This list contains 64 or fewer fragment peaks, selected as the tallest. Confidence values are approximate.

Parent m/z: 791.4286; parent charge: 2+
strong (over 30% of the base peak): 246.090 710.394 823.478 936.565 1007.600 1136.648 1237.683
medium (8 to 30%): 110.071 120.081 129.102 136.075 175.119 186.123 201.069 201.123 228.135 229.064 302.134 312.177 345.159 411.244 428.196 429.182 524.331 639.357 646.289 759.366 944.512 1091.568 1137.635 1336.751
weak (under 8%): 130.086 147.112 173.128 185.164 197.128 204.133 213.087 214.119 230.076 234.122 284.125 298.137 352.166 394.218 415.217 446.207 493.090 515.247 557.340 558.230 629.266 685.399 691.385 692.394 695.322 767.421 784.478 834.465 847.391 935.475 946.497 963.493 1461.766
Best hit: MNVTEALIADIVHR - firm, 99%
Chemical formula: C68H116N20O21S
Monoisotopic mass: 1580.8345 Da
Share of listed intensity explained: 75%
Backbone bonds with an ion: 12 of 13
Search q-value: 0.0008
Protein: Ethanolamine utilization protein EutQ (HMP0721_1621, E6MI88)
Measured neutral mass: 1580.843 Da
Annotation: 110.07 = imm(H); 173.13 = internal VT-CO; 175.12 = y1; 186.12 = internal NV-CO; 201.12 = internal VT; 214.12 = internal NV; 229.06 = b2-NH3; 246.09 = b2; 284.13 = internal TEA-H2O; 302.13 = internal TEA; 312.18 = y2; 345.16 = b3; 394.22 = y3-NH3; 411.24 = y3; 415.22 = internal TEAL; 428.20 = b4-H2O; 429.18 = b4-NH3; 446.21 = b4; 524.33 = y4; 639.36 = y5; 646.29 = b6; 710.39 = y6; 759.37 = b7; 823.48 = y7; 936.57 = y8; 1007.60 = y9; 1136.65 = y10; 1237.68 = y11; 1336.75 = y12

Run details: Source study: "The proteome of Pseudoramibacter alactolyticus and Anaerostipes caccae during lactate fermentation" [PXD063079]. The study covers Anaerostipes caccae and Pseudoramibacter alactolyticus. The sample: material: cells; time: mid-exponential phase. Peptides were generated by digestion with trypsin. These are HCD spectra acquired on Q Exactive.